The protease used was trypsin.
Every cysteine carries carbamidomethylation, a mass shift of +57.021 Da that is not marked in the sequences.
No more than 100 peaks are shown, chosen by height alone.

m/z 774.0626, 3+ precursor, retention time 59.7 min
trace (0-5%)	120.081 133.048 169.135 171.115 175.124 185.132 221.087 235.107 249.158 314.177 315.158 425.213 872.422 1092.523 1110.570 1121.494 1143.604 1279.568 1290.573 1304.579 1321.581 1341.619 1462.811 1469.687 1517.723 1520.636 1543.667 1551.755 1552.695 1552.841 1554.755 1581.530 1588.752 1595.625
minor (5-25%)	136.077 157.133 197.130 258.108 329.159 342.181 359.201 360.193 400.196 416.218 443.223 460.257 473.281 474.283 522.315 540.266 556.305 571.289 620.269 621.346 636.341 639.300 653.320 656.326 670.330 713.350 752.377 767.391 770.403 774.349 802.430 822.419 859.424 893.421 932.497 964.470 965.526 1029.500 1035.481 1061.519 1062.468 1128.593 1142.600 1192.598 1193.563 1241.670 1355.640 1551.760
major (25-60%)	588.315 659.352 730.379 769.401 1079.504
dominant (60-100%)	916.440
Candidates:
1. LAEELNVPVYLYGEAAQTPSR (99%)
Mods: none; Chemical formula: C104H162N26O34; Theoretical neutral mass: 2319.1747 Da; Precursor mass error: -3.7 ppm; Bonds covered: 15 of 20; Observed mass: 2319.166 Da
Peak assignments: [(136.077, "imm. Y"), (157.133, "a2"), (185.132, "b2"), (197.130, "internal VP"), (258.108, "internal GEA"), (342.181, "y3-NH3"), (359.201, "y3"), (360.193, "internal PVY"), (443.223, "b4"), (460.257, "y4"), (540.266, "y10++"), (556.305, "b5"), (571.289, "y5-NH3"), (588.315, "y5"), (636.341, "internal PVYLY"), (653.320, "b6-NH3"), (659.352, "y6"), (670.330, "b6"), (713.350, "y7-NH3"), (730.379, "y7"), (752.377, "b7-NH3"), (767.391, "y14-H2O++"), (769.401, "b7"), (770.403, "b7 iso1"), (859.424, "y8"), (916.440, "y9"), (965.526, "b9"), (1061.519, "y10-H2O"), (1062.468, "y10-NH3"), (1079.504, "y10"), (1110.570, "b10-H2O"), (1128.593, "b10"), (1192.598, "y11"), (1241.670, "b11"), (1355.640, "y12"), (1551.760, "y14")]